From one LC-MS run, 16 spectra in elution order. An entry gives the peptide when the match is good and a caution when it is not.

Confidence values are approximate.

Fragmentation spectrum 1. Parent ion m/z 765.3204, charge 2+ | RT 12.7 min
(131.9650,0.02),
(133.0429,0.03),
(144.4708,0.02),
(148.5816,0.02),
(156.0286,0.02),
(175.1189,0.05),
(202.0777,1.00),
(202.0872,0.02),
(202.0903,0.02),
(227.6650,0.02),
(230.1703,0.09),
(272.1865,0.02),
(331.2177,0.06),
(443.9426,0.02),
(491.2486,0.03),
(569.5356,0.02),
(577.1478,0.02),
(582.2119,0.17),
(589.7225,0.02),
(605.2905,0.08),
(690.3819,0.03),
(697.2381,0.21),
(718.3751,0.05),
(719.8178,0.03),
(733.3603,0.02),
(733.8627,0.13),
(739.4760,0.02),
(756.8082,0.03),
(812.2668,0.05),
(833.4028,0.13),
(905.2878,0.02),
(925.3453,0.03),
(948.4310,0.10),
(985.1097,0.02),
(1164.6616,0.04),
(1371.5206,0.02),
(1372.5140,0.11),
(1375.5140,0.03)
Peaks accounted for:
175.1189  y1
582.2119  y4
697.2381  y5
812.2668  y6
925.3453  y7
331.2177  b1
491.2486  b2
605.2905  b3
718.3751  b4
833.4028  b5
948.4310  b6
690.3819  a4
756.8082  parent-NH3++
133.0429  Imm-C(cam)
230.1703  intact tag
Proposed peptides:
- [TMT6plex]-TC[Carbamidomethyl]NLN[Deamidated]DC[Carbamidomethyl]C[Carbamidomethyl]SR - 99%
Chemical formula: C54[13C]4H97N18[15N]O23S3

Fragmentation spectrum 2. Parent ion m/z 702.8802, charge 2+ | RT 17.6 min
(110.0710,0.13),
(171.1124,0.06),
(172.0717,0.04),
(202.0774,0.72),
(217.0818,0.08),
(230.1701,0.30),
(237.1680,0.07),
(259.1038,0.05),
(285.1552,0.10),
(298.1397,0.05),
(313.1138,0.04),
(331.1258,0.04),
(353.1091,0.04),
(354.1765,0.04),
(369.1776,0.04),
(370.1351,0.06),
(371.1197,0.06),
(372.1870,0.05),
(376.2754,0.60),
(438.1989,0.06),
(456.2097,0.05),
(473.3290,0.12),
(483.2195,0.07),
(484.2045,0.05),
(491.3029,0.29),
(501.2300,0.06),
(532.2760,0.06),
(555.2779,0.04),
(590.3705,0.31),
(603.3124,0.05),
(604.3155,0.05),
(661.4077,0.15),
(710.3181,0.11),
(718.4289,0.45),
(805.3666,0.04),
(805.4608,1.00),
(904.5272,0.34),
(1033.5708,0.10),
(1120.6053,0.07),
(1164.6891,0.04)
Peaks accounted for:
376.2754  y1
491.3029  y2
590.3705  y3
661.4077  y4
718.4289  y5
805.4608  y6
904.5272  y7
1033.5708  y8
1120.6053  y9
171.1124  b2
285.1552  b3
372.1870  b4
501.2300  b5
354.1765  b4-H2O
483.2195  b5-H2O
484.2045  b5-NH3
172.0717  int. GN
217.0818  int. SE
259.1038  int. GNS
313.1138  int. NSE-H2O
331.1258  int. NSE
230.1701  intact tag
Proposed peptides:
- LGNSEVSGAVDK[TMT6plex] - 99%
Chemical formula: C56[13C]4H102N15[15N]O22

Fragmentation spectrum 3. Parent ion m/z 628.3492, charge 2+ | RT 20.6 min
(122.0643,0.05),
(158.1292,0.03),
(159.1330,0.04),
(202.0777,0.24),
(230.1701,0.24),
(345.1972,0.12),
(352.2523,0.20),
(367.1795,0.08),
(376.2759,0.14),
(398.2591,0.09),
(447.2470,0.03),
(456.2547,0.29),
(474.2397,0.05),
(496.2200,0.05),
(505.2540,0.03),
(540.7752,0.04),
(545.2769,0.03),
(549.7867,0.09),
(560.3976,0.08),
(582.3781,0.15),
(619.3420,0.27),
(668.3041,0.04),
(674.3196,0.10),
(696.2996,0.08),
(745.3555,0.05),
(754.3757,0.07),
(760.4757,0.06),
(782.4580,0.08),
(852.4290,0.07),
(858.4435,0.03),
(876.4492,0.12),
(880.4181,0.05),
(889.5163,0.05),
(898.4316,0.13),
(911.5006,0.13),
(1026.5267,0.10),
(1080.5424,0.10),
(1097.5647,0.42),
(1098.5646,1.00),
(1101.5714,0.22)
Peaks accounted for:
376.2759  y1
560.3976  y3
782.4580  y5
911.5006  y6
456.2547  y6++
345.1972  b1
474.2397  b2
545.2769  b3
696.2996  b4
880.4181  b6
447.2470  y6-H2O++
668.3041  a4
852.4290  a6
619.3420  parent-H2O++
230.1701  intact tag
Proposed peptides:
- [TMT6plex]-DEAEALK[TMT6plex], carrying a sodium ion in place of a proton (+21.982 Da) at an undetermined site - 90%

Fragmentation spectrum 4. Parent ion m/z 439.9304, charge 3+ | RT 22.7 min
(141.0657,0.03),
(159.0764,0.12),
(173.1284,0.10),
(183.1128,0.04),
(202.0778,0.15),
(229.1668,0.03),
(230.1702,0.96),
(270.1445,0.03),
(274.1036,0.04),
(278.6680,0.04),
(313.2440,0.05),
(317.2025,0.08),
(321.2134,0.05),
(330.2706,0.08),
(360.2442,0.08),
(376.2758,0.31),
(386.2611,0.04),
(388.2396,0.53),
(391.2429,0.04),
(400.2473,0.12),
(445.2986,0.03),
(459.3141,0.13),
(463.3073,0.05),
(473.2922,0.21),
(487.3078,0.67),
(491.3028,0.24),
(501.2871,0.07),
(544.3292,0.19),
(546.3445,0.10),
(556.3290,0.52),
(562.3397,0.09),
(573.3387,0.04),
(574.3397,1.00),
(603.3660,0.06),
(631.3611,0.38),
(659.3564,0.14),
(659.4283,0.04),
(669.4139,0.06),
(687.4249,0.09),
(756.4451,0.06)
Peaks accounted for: no assignments
Proposed peptides: no peptide assigned

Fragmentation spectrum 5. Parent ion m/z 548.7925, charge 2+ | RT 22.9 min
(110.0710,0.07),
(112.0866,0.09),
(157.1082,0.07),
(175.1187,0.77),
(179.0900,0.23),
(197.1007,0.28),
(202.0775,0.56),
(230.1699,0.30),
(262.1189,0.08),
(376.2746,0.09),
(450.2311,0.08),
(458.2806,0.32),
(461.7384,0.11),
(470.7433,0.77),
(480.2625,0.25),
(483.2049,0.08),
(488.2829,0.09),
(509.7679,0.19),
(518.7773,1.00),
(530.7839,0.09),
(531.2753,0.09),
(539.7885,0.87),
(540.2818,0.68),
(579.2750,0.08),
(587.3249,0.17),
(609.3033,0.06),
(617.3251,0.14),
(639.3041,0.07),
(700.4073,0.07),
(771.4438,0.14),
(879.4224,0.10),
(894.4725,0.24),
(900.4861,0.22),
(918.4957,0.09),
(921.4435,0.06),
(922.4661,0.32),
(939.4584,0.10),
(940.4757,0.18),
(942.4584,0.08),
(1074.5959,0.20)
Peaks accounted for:
175.1187  y1
488.2829  y4
639.3041  y5
458.2806  b2
609.3033  b3
922.4661  b6
157.1082  y1-H2O
894.4725  a6
539.7885  parent-H2O++
540.2818  parent-NH3++
112.0866  Imm-R-NH3
230.1699  intact tag
Proposed peptides:
- [TMT6plex]-IDEIAER and a sodium ion in place of a proton (+21.982 Da), position not fixed by the fragments - 90%

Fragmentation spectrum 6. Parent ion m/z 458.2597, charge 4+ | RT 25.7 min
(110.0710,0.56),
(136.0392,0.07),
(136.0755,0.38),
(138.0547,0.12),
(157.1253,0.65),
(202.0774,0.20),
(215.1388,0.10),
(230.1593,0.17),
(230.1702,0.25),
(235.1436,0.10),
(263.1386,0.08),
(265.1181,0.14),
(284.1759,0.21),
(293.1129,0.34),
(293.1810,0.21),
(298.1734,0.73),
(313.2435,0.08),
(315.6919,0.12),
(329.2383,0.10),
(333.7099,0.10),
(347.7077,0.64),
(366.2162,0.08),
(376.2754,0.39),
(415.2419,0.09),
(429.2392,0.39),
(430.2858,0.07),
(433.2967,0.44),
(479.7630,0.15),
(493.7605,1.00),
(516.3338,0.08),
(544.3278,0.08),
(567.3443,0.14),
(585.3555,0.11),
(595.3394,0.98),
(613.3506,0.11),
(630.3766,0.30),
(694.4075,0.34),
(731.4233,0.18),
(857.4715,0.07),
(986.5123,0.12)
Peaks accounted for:
376.2754  y1
433.2967  y2
516.3338  y3
630.3766  y4
315.6919  y4++
731.4233  y5
366.2162  y5++
329.2383  b1
595.3394  b3
298.1734  b3++
694.4075  b4
347.7077  b4++
857.4715  b5
429.2392  b5++
986.5123  b6
493.7605  b6++
613.3506  y4-NH3
430.2858  a2
567.3443  a3
215.1388  int. IT
235.1436  int. VY-CO
263.1386  int. VY
265.1181  int. YE-CO
293.1129  int. YE
110.0710  Imm-H
136.0755  Imm-Y
230.1702  intact tag
Proposed peptides:
- [TMT6plex]-VEHVYEITNT[Dehydrated]GK[TMT6plex] - 90%
Chemical formula: C77[13C]8H134N18[15N]2O24 | Protein match: DUF1573 domain-containing protein (EU348_01980, A0A411DHZ0) | Position in protein: 87-98

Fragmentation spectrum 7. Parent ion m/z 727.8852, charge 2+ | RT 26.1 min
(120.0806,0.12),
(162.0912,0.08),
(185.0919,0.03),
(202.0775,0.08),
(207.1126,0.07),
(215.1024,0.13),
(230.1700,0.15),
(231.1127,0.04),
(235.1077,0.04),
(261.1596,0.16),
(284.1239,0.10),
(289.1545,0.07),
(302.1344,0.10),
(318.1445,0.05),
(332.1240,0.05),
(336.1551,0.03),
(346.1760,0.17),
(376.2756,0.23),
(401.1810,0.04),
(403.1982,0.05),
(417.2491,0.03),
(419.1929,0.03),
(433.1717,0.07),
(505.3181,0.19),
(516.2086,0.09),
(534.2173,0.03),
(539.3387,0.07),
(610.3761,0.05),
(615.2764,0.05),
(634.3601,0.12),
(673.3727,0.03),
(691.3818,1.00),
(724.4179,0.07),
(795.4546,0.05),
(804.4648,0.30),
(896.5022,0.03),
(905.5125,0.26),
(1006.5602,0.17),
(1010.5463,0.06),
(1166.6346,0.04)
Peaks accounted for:
376.2756  y1
505.3181  y2
634.3601  y3
691.3818  y4
804.4648  y5
905.5125  y6
1006.5602  y7
215.1024  b2
302.1344  b3
673.3727  y4-H2O
284.1239  b3-H2O
207.1126  int. SF-CO
235.1077  int. SF
318.1445  int. SFT-H2O
336.1551  int. SFT
120.0806  Imm-F
230.1700  intact tag
Proposed peptides:
- VDSFTTIGEEK[TMT6plex] - 99%
Chemical formula: C61[13C]4H104N13[15N]O23

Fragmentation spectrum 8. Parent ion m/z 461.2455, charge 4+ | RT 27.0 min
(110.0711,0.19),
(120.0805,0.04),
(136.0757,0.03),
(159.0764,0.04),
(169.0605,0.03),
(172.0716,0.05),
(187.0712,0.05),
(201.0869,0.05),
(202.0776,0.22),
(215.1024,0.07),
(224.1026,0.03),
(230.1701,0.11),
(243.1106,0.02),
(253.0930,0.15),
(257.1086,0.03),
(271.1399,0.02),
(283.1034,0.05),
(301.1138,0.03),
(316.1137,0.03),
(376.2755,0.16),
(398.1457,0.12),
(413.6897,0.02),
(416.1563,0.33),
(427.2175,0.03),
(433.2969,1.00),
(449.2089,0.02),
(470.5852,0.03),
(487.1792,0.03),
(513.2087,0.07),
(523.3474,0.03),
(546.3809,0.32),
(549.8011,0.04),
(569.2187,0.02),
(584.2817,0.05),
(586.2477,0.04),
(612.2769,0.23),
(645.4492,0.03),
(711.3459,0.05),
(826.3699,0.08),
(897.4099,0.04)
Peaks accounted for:
376.2755  y1
433.2969  y2
546.3809  y3
645.4492  y4
253.0930  b2
416.1563  b3
513.2087  b4
257.1086  b4++
612.2769  b5
711.3459  b6
826.3699  b7
413.6897  b7++
897.4099  b8
449.2089  b8++
398.1457  b3-H2O
584.2817  a5
159.0764  int. DA-CO
172.0716  int. GN
187.0712  int. DA
201.0869  int. AE
215.1024  int. VD
271.1399  int. GNV
283.1034  int. EGN-H2O
301.1138  int. EGN
316.1137  int. DAE
110.0711  Imm-H
136.0757  Imm-Y
230.1701  intact tag
Proposed peptides:
- HDYPVVDAEGNVIGK[TMT6plex] - 99%
Chemical formula: C79[13C]4H129N20[15N]O26

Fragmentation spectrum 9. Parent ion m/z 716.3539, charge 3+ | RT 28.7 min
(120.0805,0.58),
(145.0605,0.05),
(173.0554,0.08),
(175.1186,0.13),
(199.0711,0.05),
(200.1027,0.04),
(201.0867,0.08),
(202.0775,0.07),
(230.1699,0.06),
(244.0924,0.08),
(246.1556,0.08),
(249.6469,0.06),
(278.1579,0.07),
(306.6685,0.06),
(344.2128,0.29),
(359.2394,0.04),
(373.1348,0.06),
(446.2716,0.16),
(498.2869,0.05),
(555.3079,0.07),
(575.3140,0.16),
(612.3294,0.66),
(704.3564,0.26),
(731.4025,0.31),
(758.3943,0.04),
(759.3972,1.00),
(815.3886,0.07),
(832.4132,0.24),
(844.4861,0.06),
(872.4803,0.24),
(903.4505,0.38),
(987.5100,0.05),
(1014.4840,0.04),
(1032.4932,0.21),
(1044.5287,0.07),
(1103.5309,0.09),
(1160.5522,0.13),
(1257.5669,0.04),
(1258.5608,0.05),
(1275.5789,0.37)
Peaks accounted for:
175.1186  y1
246.1556  y2
359.2394  y3
446.2716  y4
575.3140  y5
704.3564  y6
832.4132  y7
903.4505  y8
1032.4932  y9
1103.5309  y10
1160.5522  y11
1275.5789  y12
344.2128  b1
498.2869  b3
555.3079  b4
612.3294  b5
759.3972  b6
872.4803  b7
987.5100  b8
1044.5287  b9
815.3886  y7-NH3
1014.4840  y9-H2O
1257.5669  y12-H2O
1258.5608  y12-NH3
731.4025  a6
844.4861  a7
145.0605  int. N[Deamidated]G-CO
173.0554  int. N[Deamidated]G
200.1027  int. AQ
201.0867  int. AE
244.0924  int. N[Deamidated]GA
373.1348  int. N[Deamidated]GAE
120.0805  Imm-F
230.1699  intact tag
Proposed peptides:
- [TMT6plex]-NPGGGFIN[Deamidated]GAEAQEESLAR - 99%
Chemical formula: C88[13C]4H144N25[15N]O33

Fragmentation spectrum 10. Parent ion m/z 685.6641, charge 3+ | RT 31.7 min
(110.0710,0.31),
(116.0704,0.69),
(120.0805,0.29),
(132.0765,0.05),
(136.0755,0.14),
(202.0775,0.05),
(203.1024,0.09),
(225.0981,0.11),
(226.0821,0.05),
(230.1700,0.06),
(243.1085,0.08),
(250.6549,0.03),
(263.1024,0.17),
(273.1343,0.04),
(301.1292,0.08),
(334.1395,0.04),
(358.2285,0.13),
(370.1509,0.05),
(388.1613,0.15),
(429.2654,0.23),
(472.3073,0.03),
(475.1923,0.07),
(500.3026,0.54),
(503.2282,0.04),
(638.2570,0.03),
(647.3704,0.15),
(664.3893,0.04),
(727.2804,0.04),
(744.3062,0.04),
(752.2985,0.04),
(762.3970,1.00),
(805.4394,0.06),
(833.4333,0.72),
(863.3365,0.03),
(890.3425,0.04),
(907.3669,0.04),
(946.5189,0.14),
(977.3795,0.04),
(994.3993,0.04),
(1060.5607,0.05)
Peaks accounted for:
116.0704  y1
203.1024  y2
503.2282  y4
358.2285  b1
429.2654  b2
500.3026  b3
647.3704  b4
762.3970  b5
833.4333  b6
946.5189  b7
1060.5607  b8
243.1085  y4-H2O++
472.3073  a3
805.4394  a6
225.0981  int. SH
263.1024  int. FD
273.1343  int. HY-CO
301.1292  int. HY
334.1395  int. AFD
370.1509  int. YSH-H2O
388.1613  int. YSH
475.1923  int. SHYS
110.0710  Imm-H
120.0805  Imm-F
136.0755  Imm-Y
230.1700  intact tag
Proposed peptides:
- [TMT6plex]-QAAFDAINQNYSHYSP - 99%
Chemical formula: C89[13C]4H132N23[15N]O29

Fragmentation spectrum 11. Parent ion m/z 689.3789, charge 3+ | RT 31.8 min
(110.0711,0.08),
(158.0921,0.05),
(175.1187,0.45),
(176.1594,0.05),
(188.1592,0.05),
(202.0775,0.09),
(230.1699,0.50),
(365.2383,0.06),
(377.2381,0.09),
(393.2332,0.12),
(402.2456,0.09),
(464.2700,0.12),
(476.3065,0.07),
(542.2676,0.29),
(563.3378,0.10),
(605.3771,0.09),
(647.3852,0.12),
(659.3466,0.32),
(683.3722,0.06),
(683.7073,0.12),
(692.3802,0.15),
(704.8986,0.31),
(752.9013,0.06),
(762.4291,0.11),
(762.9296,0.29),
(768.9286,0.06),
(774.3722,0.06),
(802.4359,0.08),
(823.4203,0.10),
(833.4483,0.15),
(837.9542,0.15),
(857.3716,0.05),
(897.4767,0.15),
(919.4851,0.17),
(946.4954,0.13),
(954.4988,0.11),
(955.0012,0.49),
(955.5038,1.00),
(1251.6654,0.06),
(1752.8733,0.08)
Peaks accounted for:
175.1187  y1
542.2676  y4
857.3716  y7
377.2381  b1
476.3065  b2
762.4291  b9++
158.0921  y1-NH3
683.3722  parent-NH3+++
110.0711  Imm-H
230.1699  intact tag
683.7073  parent-NH3+++ isotope
762.9296  b9++ isotope
Proposed peptides:
- [TMT6plex]-FVFIK[TMT6plex]DEADHTER at M+1 - 65%

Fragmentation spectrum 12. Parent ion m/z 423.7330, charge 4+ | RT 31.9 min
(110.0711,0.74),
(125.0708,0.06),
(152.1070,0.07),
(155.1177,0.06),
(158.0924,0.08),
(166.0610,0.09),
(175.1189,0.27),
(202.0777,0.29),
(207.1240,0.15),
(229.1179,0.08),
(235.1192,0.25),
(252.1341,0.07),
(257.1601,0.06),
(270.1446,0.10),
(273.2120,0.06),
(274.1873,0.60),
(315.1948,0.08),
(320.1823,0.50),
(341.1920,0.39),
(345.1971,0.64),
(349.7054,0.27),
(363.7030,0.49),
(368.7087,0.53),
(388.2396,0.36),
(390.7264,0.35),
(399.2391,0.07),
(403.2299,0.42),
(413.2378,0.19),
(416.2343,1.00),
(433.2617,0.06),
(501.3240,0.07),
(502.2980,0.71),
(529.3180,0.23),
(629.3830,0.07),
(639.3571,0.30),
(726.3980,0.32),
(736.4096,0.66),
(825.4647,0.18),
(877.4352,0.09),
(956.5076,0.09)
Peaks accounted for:
175.1189  y1
274.1873  y2
403.2299  y3
502.2980  y4
639.3571  y5
320.1823  y5++
736.4096  y6
368.7087  y6++
345.1971  b1
416.2343  b2
529.3180  b3
726.3980  b5
825.4647  b6
956.5076  b7
158.0924  y1-NH3
257.1601  y2-NH3
388.2396  a2
501.3240  a3
207.1240  int. PH-CO
229.1179  int. VE
235.1192  int. PH
110.0711  Imm-H
Proposed peptides:
- [TMT6plex]-DALT[Dehydrated]NVMPHVEVR - 85%
Chemical formula: C71[13C]4H123N20[15N]O21S

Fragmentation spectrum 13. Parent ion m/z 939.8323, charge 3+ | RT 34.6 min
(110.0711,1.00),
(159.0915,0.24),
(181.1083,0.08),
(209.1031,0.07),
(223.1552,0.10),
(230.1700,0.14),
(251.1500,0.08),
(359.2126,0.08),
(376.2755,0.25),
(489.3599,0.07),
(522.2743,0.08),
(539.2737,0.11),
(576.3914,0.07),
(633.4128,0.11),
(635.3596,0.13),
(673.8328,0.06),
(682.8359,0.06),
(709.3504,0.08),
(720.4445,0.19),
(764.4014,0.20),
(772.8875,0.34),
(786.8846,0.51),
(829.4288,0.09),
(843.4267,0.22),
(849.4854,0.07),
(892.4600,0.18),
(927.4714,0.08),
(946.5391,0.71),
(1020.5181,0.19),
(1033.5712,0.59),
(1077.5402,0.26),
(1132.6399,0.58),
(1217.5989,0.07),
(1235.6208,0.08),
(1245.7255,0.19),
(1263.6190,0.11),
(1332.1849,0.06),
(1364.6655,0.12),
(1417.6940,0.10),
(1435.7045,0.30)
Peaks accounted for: no assignments
Proposed peptides: no confident match

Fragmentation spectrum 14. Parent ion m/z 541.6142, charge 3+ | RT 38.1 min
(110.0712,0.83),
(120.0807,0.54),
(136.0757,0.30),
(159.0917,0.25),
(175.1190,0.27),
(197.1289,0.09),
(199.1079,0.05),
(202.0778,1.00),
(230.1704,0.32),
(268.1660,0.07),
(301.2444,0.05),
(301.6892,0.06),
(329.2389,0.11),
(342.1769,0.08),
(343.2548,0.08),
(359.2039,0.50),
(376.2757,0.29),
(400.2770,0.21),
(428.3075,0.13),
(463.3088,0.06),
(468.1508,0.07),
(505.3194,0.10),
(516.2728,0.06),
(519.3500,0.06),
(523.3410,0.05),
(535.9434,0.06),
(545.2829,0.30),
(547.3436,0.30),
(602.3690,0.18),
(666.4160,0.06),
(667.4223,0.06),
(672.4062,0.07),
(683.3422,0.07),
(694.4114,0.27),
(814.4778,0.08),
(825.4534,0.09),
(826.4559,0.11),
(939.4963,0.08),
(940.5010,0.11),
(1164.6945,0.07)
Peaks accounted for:
175.1190  y1
359.2039  y3
545.2829  y4
329.2389  b1
400.2770  b2
547.3436  b3
694.4114  b4
825.4534  b5
939.4963  b6
342.1769  y3-NH3
301.2444  a1
519.3500  a3
666.4160  a4
110.0712  Imm-H
120.0807  Imm-F
159.0917  Imm-W
230.1704  intact tag
667.4223  a4 isotope
826.4559  b5 isotope
940.5010  b6 isotope
Proposed peptides:
- [TMT6plex]-VAFFMNHWPSR at M+2 - 90%
Chemical formula: C74[13C]4H110N19[15N]O16S

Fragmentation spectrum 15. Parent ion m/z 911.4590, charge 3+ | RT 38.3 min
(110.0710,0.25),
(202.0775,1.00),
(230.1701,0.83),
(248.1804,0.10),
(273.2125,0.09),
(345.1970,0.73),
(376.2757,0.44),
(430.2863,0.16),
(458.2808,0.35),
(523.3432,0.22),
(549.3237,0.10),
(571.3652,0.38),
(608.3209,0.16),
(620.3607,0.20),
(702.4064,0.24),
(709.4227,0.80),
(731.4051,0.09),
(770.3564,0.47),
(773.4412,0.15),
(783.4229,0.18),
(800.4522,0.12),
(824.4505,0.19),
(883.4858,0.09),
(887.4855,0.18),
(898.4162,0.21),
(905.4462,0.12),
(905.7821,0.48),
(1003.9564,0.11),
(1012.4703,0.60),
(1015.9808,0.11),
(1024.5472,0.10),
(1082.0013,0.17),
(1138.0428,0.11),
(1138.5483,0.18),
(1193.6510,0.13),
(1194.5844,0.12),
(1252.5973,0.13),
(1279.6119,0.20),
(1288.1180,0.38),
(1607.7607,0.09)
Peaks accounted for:
376.2757  y1
523.3432  y2
709.4227  y3
824.4505  y4
1193.6510  y7
1607.7607  y10
1015.9808  y14++
1138.0428  y16++
1194.5844  y17++
345.1970  b1
458.2808  b2
571.3652  b3
702.4064  b4
773.4412  b5
887.4855  b6
1024.5472  b7
770.3564  b11++
898.4162  b13++
1012.4703  b15++
1003.9564  b15-NH3++
430.2863  a2
905.4462  parent-H2O+++
905.7821  parent-NH3+++
110.0710  Imm-H
230.1701  intact tag
1138.5483  y16++ isotope
Proposed peptides:
- [TMT6plex]-DIIMANHTYNDQQIDWFK[TMT6plex] plus a sodium ion in place of a proton (+21.982 Da), site not determined - 90%

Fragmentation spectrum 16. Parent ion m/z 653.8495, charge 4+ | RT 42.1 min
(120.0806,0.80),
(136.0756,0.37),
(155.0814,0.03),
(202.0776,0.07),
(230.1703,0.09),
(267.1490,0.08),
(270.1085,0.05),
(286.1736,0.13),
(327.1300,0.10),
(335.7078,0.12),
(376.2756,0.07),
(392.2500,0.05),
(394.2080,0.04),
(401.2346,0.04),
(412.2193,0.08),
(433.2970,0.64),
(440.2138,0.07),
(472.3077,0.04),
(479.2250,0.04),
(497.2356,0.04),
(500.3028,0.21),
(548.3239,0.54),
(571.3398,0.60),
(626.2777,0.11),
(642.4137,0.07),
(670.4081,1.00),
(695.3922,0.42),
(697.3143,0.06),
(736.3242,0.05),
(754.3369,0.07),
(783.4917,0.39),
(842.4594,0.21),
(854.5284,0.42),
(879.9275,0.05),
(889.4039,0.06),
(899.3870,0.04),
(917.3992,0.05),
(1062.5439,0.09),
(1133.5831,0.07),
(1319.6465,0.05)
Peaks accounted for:
376.2756  y1
433.2970  y2
548.3239  y3
695.3922  y4
842.4594  y5
1062.5439  y7
1133.5831  y8
1319.6465  y10
879.9275  y15++
401.2346  b2
500.3028  b3
571.3398  b4
670.4081  b5
783.4917  b6
854.5284  b7
472.3077  a3
642.4137  a5
155.0814  int. PG
270.1085  int. PGN[Deamidated]
327.1300  int. PGN[Deamidated]G
440.2138  int. PGN[Deamidated]GL
497.2356  int. PGN[Deamidated]GLG
120.0806  Imm-F
136.0756  Imm-Y
230.1703  intact tag
Proposed peptides:
- [TMT6plex]-GNVAVLAPGN[Deamidated]GLGEAGYFFDGK[TMT6plex] - 90%
Chemical formula: C114[13C]8H184N26[15N]2O35 | Protein match: Glucokinase (EU348_16205, A0A411DQJ4) | Position in protein: 150-171

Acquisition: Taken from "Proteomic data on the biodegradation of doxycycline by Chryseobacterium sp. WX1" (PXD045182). The sample comes from Chryseobacterium sp. P567. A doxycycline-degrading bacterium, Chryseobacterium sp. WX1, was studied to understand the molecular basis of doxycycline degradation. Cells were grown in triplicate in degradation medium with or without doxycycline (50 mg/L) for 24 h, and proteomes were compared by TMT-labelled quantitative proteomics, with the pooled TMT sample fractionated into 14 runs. Cells lysed in 8 M urea/1% SDS with sonication, BCA quantified, reduced, alkylated, digested; peptides TMT-labelled, pooled, fractionated by high-pH C18 UPLC; fractions analysed on Orbitrap Exploris 480. Sample details: strain: WX1; material: cells; time: 24 h; medium: doxycycline degradation medium. Protein cleavage by trypsin. Instrument used: Orbitrap Exploris 480. Fragmentation used: HCD.